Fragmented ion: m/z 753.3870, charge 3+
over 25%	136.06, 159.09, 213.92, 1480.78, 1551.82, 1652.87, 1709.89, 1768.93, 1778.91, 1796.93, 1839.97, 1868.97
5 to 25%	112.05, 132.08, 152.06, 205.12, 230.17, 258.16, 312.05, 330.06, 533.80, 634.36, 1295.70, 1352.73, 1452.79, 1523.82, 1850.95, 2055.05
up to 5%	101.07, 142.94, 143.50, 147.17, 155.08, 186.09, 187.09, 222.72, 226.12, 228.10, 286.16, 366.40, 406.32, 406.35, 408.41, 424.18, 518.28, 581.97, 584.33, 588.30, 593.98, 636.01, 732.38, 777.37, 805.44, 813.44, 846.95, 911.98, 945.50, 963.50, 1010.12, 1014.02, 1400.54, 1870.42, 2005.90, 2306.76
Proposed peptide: (tmt)-GQNRPGVQTQGQATGSAWVS (very high, 99%)
Share of listed intensity explained: 66% | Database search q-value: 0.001 | Organism: Homo sapiens | Cleavage: one end was not made by the enzyme | Order not shown by the fragments: G1-Q8, A17-W18, V19-S20
Annotation:
mz,ion
101.07,imm(Q)
155.08,int. PG
159.09,imm(W)
186.09,int. QG
205.12,y2
230.17,whole tag
258.16,int. WV-CO
286.16,int. WV
533.80,b8^2+
584.33,b9^2+
732.38,b12-NH3^2+
1295.70,b10
1352.73,b11
1452.79,a12
1480.78,b12
1523.82,a13
1551.82,b13
1652.87,b14
1709.89,b15
1768.93,a16
1778.91,b16-H2O
1796.93,b16
1850.95,b17-NH3

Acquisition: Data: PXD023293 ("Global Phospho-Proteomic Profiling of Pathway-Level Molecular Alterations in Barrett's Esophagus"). The sample was obtained from Homo sapiens. The sample: material: esophageal biopsy; multiplexed: Barrett's esophagus, paired adjacent normal and non-Barrett's control biopsies. enzyme=trypsin. MS/MS acquired on Q Exactive HF-X. Charge deconvolution was applied to those fragments whose charge was readable.